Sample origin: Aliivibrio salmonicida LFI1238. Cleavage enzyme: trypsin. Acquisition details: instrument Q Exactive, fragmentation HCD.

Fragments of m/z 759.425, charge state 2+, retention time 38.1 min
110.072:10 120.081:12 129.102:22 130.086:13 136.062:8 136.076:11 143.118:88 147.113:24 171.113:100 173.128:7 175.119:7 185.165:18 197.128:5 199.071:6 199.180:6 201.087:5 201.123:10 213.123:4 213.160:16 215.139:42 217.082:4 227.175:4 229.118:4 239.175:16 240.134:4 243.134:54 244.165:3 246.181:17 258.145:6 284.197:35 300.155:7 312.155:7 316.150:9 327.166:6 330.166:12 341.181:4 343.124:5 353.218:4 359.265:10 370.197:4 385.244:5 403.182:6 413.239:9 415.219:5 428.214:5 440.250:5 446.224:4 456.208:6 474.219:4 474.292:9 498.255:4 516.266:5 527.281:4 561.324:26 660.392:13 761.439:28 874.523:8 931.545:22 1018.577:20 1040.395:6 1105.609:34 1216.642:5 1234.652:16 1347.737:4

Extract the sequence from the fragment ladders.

The precursor at m/z 759.425 with charge 2+ has a neutral mass of 1516.835 Da.

From the C-terminus, the y series, with water plus one proton (19.018) as its origin:
y1 147.113: +128.095 = K
y2 246.181: +99.068 = V
y3 359.265: +113.084 = L/I
y4 474.292: +115.027 = D
y5 561.324: +87.032 = S
y6 660.392: +99.068 = V
y7 761.439: +101.047 = T
y8 874.523: +113.084 = L/I
y9 931.545: +57.022 = G
y10 1018.577: +87.032 = S
y11 1105.609: +87.032 = S
y12 1234.652: +129.043 = E
y13 1347.737: +113.085 = L/I
How far from the last y ion to MH+? 170.11 = possibly A + V, or G + L/I

The b ladder begins at 1.007 (a proton) and is read from the N-terminus:
b2 171.113: +170.106 = possibly A + V, or G + L/I
b3 284.197: +113.084 = L/I
b4 413.239: +129.042 = E

Putting the steps together: <gap 170.106>LESSGLTVSDLVK. This is not a full sequence. Each L may be isoleucine.

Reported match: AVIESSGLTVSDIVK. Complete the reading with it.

170.106 = AV (calculated 170.106)
Whole peptide: calculated 1516.835 Da, measured 1516.835.

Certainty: 99%
Matched peaks: y1-H2O 129.102; y1-NH3 130.086; a2 143.118; y1 147.113; b2 171.113; internal-TV-CO 173.128; internal-VI-CO 185.165; internal-LT-H2O 197.128; internal-ES-H2O 199.071; internal-TV 201.123; internal-VI 213.160; internal-LT 215.139; internal-ES 217.082; internal-DI 229.118; internal-SGL-H2O 240.134; internal-IE 243.134; y2 246.181; internal-SGL 258.145; b3 284.197; internal-IES-H2O 312.155; internal-SDI 316.150; internal-IES 330.166; y3 359.265; a4 385.244; internal-TVSD 403.182; b4 413.239; internal-VSDI 415.219; y4 474.292; y5 561.324; y6 660.392; y7 761.439; y8 874.523; y9 931.545; y10 1018.577; y11 1105.609; y12-H2O 1216.642; y12 1234.652; y13 1347.737